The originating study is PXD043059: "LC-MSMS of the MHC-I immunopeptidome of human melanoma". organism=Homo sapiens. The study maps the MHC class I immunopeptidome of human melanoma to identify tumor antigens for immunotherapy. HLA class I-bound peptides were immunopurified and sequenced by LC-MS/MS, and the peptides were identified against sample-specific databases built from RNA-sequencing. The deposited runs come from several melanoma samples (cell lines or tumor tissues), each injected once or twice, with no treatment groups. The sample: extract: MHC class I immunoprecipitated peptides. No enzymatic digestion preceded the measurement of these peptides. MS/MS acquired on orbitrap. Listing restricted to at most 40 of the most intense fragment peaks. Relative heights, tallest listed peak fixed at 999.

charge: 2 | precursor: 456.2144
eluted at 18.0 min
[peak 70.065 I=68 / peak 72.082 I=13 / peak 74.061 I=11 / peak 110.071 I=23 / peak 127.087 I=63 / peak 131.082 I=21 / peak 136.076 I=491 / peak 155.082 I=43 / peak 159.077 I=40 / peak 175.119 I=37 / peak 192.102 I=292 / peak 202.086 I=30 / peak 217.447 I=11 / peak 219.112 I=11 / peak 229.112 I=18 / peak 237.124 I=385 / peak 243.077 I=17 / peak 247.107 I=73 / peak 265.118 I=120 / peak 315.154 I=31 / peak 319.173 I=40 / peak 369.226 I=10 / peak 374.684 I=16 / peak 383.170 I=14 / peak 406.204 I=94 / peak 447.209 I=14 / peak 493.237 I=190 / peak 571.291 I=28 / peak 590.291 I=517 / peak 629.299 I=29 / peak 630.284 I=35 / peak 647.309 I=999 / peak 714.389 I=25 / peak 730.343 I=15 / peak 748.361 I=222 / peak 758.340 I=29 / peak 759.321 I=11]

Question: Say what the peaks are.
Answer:
Imm-P	70.065
Imm-T	74.061
int. GP-CO	127.087
int. TG-CO	131.082
Imm-Y	136.076
int. GP	155.082
int. TG	159.077
y1	175.119
a2	237.124
b2-H2O	247.107
b2	265.118
y7-H2O^2	315.154
y3	319.173
y8^2	374.684
y4	406.204
p-H2O^2	447.209
y5	493.237
y6	590.291
y7-H2O	629.299
y7-NH3	630.284
y7	647.309
y8-H2O	730.343
y8	748.361

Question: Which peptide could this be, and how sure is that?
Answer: YTGPSSSGR (confident)

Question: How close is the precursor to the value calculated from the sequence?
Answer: The calculated m/z equals 456.2145; accordingly, the error equals -0.2 ppm.